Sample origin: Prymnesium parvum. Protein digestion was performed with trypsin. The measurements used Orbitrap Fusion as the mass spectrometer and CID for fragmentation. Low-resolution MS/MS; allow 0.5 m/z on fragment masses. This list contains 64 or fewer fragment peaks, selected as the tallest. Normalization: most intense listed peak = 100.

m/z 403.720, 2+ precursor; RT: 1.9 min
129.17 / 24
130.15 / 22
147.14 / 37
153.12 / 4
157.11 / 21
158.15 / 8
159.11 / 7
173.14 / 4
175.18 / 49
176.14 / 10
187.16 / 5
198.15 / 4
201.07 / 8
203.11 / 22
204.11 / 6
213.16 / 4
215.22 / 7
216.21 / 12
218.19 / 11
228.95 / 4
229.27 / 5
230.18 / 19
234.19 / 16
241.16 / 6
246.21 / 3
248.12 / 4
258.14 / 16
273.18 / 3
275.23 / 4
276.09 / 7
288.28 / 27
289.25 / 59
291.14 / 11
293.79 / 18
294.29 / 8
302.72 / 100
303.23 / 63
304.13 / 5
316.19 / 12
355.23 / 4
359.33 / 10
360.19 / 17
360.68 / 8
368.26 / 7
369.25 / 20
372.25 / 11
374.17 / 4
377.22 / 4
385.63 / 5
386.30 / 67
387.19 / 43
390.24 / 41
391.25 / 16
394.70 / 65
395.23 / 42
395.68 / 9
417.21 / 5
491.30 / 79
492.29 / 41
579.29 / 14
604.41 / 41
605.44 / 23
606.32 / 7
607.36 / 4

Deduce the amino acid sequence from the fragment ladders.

The precursor at m/z 403.720 with charge 2+ has a neutral mass of 805.425 Da.

Reading the y ions from the C-terminus, with water plus a proton (19.018) as the start:
y1 175.18: +156.16 = R
y2 303.23: +128.05 = K/Q
y3 390.24: +87.01 = S
y4 491.30: +101.06 = T
y5 604.41: +113.11 = L/I
MH+ - last y ion: 202.02 = tentatively A + M, or D + S, or T + T, order unknown

b series, N-terminal end first, starting from the mass of a proton (1.007):
b2 203.11: +202.10 = tentatively A + M, or D + S, or T + T, order unknown
b3 316.19: +113.08 = L/I
b4 417.21: +101.02 = T
Mass difference, last b ion to MH+ minus H2O: 371.21 = a stretch that the mass alone does not identify

Sequence with mass gaps: [202.10 Da]LTS(K/Q)R. Read L as L or I.

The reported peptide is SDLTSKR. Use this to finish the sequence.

202.10: SD, 202.059 by calculation
The whole peptide comes to 805.429 Da, against 805.425 measured.

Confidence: 0.99
Fragment matches:
175.18 y1
303.23 y2
390.24 y3
491.30 y4
246.21 y4 2+
604.41 y5
302.72 y5 2+
360.19 y6 2+
203.11 b2
316.19 b3
417.21 b4
157.11 y1-H2O
372.25 y3-H2O
394.70 p-H2O 2+